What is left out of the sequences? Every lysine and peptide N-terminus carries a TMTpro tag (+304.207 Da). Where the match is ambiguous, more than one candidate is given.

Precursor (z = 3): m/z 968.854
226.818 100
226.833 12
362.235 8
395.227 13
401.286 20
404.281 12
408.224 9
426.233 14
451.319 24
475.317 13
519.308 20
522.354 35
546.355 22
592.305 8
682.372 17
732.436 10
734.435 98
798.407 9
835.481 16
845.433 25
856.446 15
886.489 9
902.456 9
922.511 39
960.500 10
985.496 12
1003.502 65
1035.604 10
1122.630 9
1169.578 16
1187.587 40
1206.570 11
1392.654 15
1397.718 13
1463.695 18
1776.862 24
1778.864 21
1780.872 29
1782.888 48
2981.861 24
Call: VN(deam)YYGTPSPLSQVASISTPDAK - 99%
Modified residues: deamidation on N2; Backbone bonds with an ion: 15 of 21; Protein: Ribosome-recycling factor (frr, P61302); Position in protein: 43-64; Species: Bdellovibrio bacteriovorus; Precursor neutral mass: 2903.540 Da; Order not fixed by the main ion series: P7-S8, P9-L10, S11-A14, P19-D20
Fragment ions:
| m/z | ion |
|---|---|
| 395.227 | internal PSPL |
| 404.281 | b1 |
| 426.233 | internal PLSQ |
| 451.319 | y1 |
| 519.308 | b2 |
| 522.354 | y2 |
| 682.372 | b3 |
| 734.435 | y4 |
| 835.481 | y5 |
| 845.433 | b4 |
| 902.456 | b5 |
| 922.511 | y6 |
| 985.496 | b6-18 |
| 1003.502 | b6 |
| 1035.604 | y7 |
| 1122.630 | y8 |
| 1169.578 | b8-18 |
| 1187.587 | b8 |
| 1397.718 | b10 |

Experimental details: Digestion protease: trypsin. Spectra were acquired on Orbitrap Fusion Lumos.